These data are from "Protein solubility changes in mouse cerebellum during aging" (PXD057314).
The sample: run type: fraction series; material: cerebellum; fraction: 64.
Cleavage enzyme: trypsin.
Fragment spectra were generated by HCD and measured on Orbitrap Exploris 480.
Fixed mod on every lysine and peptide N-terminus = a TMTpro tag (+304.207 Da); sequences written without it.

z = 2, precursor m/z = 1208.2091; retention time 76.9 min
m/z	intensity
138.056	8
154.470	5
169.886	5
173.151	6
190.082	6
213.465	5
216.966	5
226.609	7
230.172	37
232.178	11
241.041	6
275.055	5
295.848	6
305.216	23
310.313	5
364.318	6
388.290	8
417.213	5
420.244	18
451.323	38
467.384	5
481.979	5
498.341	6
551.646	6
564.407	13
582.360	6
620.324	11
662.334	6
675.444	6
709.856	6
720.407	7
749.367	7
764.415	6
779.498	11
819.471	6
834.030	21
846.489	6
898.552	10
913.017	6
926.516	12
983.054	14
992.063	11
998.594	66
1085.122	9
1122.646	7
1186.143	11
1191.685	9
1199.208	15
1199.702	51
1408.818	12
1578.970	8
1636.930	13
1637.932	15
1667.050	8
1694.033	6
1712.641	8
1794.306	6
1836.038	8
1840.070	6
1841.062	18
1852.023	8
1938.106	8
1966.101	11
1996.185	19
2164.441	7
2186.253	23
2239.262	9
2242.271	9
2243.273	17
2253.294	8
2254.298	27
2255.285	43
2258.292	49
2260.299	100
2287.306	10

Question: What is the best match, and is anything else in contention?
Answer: {"DAEEAKRVESQLK": "firm"}

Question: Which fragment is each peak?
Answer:
451.323	y1
564.407	y2
779.498	y4
582.360	y7++
1667.050	y9
834.030	y9++
898.552	y10++
1996.185	y12
998.594	y12++
420.244	b1
620.324	b3
749.367	b4
1408.818	b7
1636.930	b9
1852.023	b11
926.516	b11++
983.054	b12++
675.444	y3-NH3
1199.208	prec-H2O++
1199.702	prec-NH3++
305.216	intact tag
1637.932	b9 isotope